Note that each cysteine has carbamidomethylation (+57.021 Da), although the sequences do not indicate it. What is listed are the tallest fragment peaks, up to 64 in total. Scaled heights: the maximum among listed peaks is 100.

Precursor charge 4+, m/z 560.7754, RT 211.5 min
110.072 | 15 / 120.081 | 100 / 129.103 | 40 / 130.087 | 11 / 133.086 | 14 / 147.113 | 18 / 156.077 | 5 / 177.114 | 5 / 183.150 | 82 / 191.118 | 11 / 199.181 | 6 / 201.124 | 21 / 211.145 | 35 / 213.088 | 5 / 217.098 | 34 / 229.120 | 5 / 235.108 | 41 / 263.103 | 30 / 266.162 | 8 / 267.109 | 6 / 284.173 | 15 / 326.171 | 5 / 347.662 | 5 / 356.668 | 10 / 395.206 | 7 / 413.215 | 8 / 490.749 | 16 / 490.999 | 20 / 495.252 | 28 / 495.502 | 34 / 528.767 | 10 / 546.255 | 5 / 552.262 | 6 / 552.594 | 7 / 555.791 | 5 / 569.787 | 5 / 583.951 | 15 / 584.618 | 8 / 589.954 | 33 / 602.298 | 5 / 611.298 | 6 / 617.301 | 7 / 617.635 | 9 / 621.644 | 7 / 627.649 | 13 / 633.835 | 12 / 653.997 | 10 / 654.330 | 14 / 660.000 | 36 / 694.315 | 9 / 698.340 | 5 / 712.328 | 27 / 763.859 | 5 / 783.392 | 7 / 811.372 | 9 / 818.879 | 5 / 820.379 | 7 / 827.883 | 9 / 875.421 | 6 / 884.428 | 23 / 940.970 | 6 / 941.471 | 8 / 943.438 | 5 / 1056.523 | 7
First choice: FDPIIEDRHGGYKPSDEHK
ID confidence: 0.99
Error: +3.0 ppm
Share of listed intensity explained: 70%
Cleavages seen: 9 of 18
From protein: Creatine kinase B-type (CKB, P12277)
Location: 89-107
Peak identities: y1 147.113, y2 284.173, y3 413.215, y6 712.328, y6++ 356.668, y14++ 827.883, y14+++ 552.262, y15++ 884.428, y15+++ 589.954, y16++ 940.970, y16+++ 627.649, y17+++ 660.000, y17++++ 495.252, y18+++ 698.340, b2 263.103, y1-H2O 129.103, y1-NH3 130.087, y2-H2O 266.162, y3-H2O 395.206, y6-H2O 694.315, y6-H2O++ 347.662, y14-H2O++ 818.879, y15-H2O++ 875.421, a2 235.108, int. PI-CO 183.150, int. PI 211.145, int. DP 213.088, int. EH 267.109, int. DPI 326.171, Imm-H 110.072, Imm-F 120.081, y17++++ isotope 495.502, y14+++ isotope 552.594, y16++ isotope 941.471

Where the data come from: The sample material stems from Homo sapiens. The peptide ions were fragmented by HCD.